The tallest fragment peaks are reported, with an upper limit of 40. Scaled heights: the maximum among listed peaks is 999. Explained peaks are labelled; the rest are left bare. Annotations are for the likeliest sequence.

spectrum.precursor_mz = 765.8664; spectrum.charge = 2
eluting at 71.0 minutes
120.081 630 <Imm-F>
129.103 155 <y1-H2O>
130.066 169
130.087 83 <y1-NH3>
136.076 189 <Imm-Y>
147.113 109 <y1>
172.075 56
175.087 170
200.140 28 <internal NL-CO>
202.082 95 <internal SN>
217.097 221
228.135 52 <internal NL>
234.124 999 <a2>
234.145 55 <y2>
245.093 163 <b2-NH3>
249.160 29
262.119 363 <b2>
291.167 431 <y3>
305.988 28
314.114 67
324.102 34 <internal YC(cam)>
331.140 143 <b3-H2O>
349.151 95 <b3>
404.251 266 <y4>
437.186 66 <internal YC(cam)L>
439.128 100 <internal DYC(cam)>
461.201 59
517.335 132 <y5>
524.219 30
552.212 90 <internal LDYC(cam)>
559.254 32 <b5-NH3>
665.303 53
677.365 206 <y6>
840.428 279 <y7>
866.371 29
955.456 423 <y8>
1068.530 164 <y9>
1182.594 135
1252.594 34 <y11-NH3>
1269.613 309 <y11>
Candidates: {"NFSNLDYC(cam)LIGSK": 0.99}
Explained intensity: 85% | Bond coverage: 11 of 12 | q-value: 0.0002 | Protein match: Exosporium glycoprotein (bclA1, Q18D69) | Residues: 22-34 | Order taken from the database: N1-F2

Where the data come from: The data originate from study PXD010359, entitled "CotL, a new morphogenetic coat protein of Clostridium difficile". The specimen is from Clostridioides difficile 630. The protein sample was treated with trypsin for digestion. Instrument used: Q Exactive HF. Fragmentation used: HCD.